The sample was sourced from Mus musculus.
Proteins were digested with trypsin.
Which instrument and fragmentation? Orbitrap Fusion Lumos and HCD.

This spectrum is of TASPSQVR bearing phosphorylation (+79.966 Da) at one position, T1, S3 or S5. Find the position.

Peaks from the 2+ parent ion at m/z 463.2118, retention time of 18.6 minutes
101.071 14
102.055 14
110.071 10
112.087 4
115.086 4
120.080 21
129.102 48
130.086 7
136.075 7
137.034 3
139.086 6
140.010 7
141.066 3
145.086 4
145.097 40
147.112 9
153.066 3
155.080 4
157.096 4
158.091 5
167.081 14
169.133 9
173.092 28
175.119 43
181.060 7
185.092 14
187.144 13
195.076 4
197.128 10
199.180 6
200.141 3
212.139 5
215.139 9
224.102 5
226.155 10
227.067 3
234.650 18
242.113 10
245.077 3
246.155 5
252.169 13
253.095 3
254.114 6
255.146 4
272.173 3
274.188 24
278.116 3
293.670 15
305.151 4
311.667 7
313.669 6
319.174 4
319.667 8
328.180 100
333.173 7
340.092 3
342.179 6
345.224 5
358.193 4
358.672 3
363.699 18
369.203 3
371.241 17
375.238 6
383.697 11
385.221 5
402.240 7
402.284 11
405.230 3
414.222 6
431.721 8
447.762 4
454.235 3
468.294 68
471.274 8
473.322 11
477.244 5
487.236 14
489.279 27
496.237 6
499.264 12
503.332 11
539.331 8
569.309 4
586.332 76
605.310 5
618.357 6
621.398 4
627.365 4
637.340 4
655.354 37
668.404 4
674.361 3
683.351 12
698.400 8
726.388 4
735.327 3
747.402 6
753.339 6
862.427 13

The modification resides on S3; written in full, TAS(+79.97)PSQVR. S3 accounts for b2 at 173.092 and y6 at 753.339, which T1 cannot do. Looking at y5^2 at 293.670, y4 at 489.279 and y5 at 586.332, the match is with S3, not with S5.

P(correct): 99%
Peak annotations:
101.071	immonium Q
112.087	immonium R-NH3
145.097	a2
155.080	b2-H2O
157.096	internal PS-CO
158.091	y1-NH3
167.081	internal PS-H2O
173.092	b2
175.119	y1
185.092	internal PS
242.113	b3-H3PO4
274.188	y2
293.670	y5^2
328.180	y6-H3PO4^2
340.092	b3
363.699	y7-H3PO4^2
385.221	y3-NH3
414.222	p-H3PO4^2
471.274	y4-H2O
489.279	y4
569.309	y5-NH3
586.332	y5
655.354	y6-H3PO4
726.388	y7-H3PO4
735.327	y6-H2O
753.339	y6